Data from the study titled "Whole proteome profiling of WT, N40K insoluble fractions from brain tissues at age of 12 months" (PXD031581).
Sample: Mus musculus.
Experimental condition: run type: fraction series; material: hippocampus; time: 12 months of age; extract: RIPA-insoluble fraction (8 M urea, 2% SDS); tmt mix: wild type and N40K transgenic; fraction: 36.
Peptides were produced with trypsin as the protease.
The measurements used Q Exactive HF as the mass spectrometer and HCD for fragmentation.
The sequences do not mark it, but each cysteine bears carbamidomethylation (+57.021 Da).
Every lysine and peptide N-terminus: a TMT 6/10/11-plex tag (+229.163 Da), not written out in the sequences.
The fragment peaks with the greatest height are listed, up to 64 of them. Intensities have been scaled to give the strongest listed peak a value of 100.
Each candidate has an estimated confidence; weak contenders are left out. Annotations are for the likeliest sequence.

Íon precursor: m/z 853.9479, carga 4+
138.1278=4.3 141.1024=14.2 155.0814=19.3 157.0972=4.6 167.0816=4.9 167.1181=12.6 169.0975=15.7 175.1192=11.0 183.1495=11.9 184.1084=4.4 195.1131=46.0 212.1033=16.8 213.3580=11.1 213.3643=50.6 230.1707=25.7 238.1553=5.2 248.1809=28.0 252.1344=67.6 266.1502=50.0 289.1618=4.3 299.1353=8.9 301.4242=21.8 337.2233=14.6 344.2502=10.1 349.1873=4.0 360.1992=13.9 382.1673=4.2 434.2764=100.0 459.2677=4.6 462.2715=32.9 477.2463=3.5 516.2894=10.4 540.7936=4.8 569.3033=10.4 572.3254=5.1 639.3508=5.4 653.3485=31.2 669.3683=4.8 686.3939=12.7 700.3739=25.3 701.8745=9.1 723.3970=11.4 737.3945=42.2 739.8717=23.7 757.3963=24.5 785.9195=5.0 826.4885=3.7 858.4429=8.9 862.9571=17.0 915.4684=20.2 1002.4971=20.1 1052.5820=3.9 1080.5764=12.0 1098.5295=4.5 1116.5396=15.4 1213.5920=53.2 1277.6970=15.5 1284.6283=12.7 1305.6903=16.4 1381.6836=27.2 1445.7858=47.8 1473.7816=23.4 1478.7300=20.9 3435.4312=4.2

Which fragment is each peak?
y1+ (175.1192) | y3+ (289.1618) | y4+ (360.1992) | y5+ (459.2677) | y6+ (516.2894) | y8+ (700.3739) | y9+ (757.3963) | y10+ (858.4429) | y11+ (915.4684) | y12+ (1002.4971) | y13+ (1116.5396) | y14+ (1213.5920) | y15+ (1284.6283) | y16+ (1381.6836) | y17+ (1478.7300) | y17++ (739.8717) | b3+ (686.3939) | b7+ (1080.5764) | b7++ (540.7936) | b8++ (569.3033) | b10+ (1305.6903) | b10++ (653.3485) | b11++ (701.8745) | b12+ (1473.7816) | b12++ (737.3945) | b13++ (785.9195) | b15++ (862.9571) | y13-H2O+ (1098.5295) | b3-NH3+ (669.3683) | a7+ (1052.5820) | a10+ (1277.6970) | a12+ (1445.7858) | internal-PA-CO (141.1024) | internal-GP (155.0814) | internal-GV (157.0972) | internal-PP-CO (167.1181) | internal-PA (169.0975) | internal-PN-CO (184.1084) | internal-PP (195.1131) | internal-PN (212.1033) | internal-PPG (252.1344) | internal-PAP (266.1502) | internal-PNS (299.1353) | internal-PPGP (349.1873) | internal-PPGPL (462.2715) | internal-PPAPN (477.2463) | whole tag (230.1707)

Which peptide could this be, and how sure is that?
RHYPAPEGPAPAPPGPLPPAPNSGTGPSGVAGGR
P(correct): 99%
Could also be: none

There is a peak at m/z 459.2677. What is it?
m/z 459.2677 = y5+; the last 5 residues (VAGGR), charge 1+.